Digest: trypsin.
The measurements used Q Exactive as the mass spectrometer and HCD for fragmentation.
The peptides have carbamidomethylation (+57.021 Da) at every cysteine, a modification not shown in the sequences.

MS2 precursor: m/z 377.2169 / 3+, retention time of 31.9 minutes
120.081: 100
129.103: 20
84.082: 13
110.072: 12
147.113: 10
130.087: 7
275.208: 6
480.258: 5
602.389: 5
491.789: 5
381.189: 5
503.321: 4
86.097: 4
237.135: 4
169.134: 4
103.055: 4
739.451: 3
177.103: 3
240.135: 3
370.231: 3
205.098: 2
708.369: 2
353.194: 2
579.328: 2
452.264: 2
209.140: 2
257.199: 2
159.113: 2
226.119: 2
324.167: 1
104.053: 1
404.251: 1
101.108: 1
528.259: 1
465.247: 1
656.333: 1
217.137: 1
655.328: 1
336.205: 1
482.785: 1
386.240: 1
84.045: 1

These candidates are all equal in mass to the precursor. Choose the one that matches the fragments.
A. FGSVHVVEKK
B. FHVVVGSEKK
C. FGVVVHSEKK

Option A. The counts of b and y ions that match are 10 for A, 4 for B and 5 for C.

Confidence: confident
Peak identities:
* 147.113 = y1
* 275.208 = y2
* 404.251 = y3
* 503.321 = y4
* 602.389 = y5
* 739.451 = y6
* 370.231 = y6++
* 491.789 = y9++
* 205.098 = b2
* 528.259 = b5
* 129.103 = y1-H2O
* 130.087 = y1-NH3
* 257.199 = y2-H2O
* 386.240 = y3-H2O
* 482.785 = y9-H2O++
* 177.103 = a2
* 209.140 = internal-VH-CO
* 237.135 = internal-VH
* 324.167 = internal-SVH
* 336.205 = internal-VHV
* 381.189 = internal-GSVH
* 465.247 = internal-HVVE
* 84.045 = E-H2O immonium
* 84.082 = K-NH3 immonium
* 101.108 = K immonium
* 110.072 = H immonium
* 120.081 = F immonium